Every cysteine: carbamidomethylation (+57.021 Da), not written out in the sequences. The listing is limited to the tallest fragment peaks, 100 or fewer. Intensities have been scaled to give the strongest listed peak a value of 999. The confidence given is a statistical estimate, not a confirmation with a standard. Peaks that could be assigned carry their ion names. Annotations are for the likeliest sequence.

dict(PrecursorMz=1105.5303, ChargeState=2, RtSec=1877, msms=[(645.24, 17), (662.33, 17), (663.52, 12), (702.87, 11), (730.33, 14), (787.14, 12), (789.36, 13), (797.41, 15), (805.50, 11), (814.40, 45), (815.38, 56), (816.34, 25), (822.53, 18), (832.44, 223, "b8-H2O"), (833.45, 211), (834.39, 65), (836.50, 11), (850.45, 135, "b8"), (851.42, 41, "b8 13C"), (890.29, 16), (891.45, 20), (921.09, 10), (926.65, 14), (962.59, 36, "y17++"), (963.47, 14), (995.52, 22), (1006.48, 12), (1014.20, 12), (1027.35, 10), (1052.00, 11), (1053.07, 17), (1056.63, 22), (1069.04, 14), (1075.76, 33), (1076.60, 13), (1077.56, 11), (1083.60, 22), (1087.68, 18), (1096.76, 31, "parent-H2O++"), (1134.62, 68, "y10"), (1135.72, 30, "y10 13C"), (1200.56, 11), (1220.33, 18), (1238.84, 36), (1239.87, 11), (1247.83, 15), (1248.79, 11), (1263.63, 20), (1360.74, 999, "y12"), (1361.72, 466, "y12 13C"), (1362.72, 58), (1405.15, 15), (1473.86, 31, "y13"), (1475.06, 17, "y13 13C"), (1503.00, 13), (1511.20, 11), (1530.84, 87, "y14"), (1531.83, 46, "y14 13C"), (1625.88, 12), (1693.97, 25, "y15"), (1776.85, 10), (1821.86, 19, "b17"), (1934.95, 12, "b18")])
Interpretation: ANTETYGIPEPTEVSMTIEK - very strong, 99%
Chemical formula: C95H152N22O36S; Precursor mass error: +0.0 ppm; Explained intensity: 68%; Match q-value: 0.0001; Protein match: Hydroxylamine reductase (hcp, A0AAC9QZB0); Protein's organism: Eubacterium limosum; Precursor neutral mass: 2209.046 Da; Order taken from the database: A1-T3, E4-T5, P9-E10, P11-T17, E19-K20

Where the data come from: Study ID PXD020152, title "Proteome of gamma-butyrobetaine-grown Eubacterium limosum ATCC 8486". The sample was prepared from Eubacterium limosum. Recorded for this sample: strain: ATCC 8486; genome: CP019962.1; material: cells; treatment: gamma-butyrobetaine as growth substrate; dose: 50 mM; medium: defined anaerobic low salt medium. Digestion of the proteins employed trypsin. Spectra from Orbitrap Fusion. Expect fragment mass errors of up to 0.5 m/z.